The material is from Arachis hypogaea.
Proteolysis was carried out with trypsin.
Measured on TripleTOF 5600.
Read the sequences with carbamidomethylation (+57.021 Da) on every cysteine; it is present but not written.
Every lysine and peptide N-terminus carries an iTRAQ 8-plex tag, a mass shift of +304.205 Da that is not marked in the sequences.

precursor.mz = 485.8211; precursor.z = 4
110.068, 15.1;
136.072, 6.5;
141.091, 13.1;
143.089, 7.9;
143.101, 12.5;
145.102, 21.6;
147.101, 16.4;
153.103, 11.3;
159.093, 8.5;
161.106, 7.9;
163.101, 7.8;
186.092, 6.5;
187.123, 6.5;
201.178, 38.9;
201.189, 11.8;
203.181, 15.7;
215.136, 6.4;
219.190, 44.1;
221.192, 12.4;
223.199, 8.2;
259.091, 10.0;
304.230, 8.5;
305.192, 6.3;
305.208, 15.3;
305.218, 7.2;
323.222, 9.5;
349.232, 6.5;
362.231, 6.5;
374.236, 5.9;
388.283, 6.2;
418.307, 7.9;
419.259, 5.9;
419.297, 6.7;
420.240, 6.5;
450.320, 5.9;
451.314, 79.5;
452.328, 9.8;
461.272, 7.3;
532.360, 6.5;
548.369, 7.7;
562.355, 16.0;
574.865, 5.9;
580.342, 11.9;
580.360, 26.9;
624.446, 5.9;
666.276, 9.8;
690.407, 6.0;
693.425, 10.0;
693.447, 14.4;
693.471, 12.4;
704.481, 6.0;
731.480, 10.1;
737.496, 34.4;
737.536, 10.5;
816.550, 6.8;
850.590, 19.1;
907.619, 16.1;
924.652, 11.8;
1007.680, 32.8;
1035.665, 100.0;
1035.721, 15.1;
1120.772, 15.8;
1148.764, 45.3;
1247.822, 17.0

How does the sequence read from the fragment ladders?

The precursor ion at m/z 485.8211 carries charge 4+, so its neutral mass is 1939.255 Da.

y ladder (C-terminus first), start = water + proton (19.018):
y1 451.314: +432.296 = K(+304.21)
y2 580.360: +129.046 = E
y3 693.447: +113.087 = L/I
Whole peptide (MH+) minus the last y ion: 1246.82 = a gap (residues unknown)

Take a proton (1.007) as the start and read the b series from the N-terminus:
b2 850.590: +849.583 = tentatively K(+304.21) + L/I, after taking off the terminal +304.21, order unknown
b3 907.619: +57.029 = G
b4 1035.665: +128.046 = Q
b5 1148.764: +113.099 = L/I
b6 1247.822: +99.058 = V
The last b ion falls 674.43 short of MH+ minus water, which corresponds to a gap (residues unknown)

These singly charged ions give only part of the sequence: <gap 849.583>GQLVLEK. L is written for L/I.

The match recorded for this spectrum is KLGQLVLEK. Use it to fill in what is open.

[+304.2054]-K[+304.2054]L weighs 849.590, for the gap of 849.583.
Calculated mass 1939.260 Da; observed 1939.255 Da.

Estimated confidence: almost certain, 99%
Annotation: 451.314 is y1 | 562.355 is y2-H2O | 580.360 is y2 | 693.447 is y3 | 850.590 is b2 | 907.619 is b3 | 1007.680 is a4 | 1035.665 is b4 | 1148.764 is b5 | 1247.822 is b6